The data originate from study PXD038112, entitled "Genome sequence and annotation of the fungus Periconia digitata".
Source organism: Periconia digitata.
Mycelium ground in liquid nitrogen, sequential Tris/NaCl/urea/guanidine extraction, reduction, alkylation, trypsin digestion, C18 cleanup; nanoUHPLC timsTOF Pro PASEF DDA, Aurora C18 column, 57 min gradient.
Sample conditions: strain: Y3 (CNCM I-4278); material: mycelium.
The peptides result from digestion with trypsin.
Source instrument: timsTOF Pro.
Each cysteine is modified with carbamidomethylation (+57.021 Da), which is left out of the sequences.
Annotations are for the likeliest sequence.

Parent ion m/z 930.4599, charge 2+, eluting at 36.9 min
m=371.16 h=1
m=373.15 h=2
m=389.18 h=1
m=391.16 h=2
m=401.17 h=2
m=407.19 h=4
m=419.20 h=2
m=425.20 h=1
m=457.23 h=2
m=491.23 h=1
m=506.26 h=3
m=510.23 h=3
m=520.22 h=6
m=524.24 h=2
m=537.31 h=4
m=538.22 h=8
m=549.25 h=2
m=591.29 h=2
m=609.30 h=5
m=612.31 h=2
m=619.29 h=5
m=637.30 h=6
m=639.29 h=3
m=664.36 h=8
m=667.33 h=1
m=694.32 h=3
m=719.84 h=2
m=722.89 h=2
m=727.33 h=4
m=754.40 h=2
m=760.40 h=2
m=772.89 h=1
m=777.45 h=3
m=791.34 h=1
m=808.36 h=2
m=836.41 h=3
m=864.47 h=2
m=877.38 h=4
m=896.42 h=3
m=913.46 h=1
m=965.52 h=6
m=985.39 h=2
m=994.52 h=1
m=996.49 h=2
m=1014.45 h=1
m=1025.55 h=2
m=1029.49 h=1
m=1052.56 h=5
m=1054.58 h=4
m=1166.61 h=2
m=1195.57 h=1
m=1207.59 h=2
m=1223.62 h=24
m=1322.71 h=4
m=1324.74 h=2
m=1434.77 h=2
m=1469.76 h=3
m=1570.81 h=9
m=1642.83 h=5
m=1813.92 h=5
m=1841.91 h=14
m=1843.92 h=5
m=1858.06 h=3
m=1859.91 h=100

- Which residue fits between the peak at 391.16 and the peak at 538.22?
  A residue mass of 147.07, that of phenylalanine (F), matches the observed gap of 147.06.

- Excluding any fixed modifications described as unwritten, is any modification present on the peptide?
  No, none to report.

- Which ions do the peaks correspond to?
  * 664.36 = y5
* 777.45 = y6 +I
* 864.47 = y7 +S
* 965.52 = y8 +T
* 1052.56 = y9 +S
* 1166.61 = y10 +N
* 1223.62 = y11 +G
* 612.31 = y11++
* 1322.71 = y12 +V
* 1469.76 = y13 +F
* 1570.81 = y14 +T
* 391.16 = b4
* 538.22 = b5 +F
* 637.30 = b6 +V
* 694.32 = b7 +G
* 808.36 = b8 +N
* 373.15 = b4-H2O
* 520.22 = b5-H2O
* 619.29 = b6-H2O
* 791.34 = b8-NH3
* 877.38 = b9-H2O
* 1859.91 = precursor
* 407.19 = int(SATF)

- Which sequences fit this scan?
  MSATFVGNSTSIQELFK
Posterior probability: 99%

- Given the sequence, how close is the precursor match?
  m/z calculated: 930.4640. Resulting error: -4.4 ppm.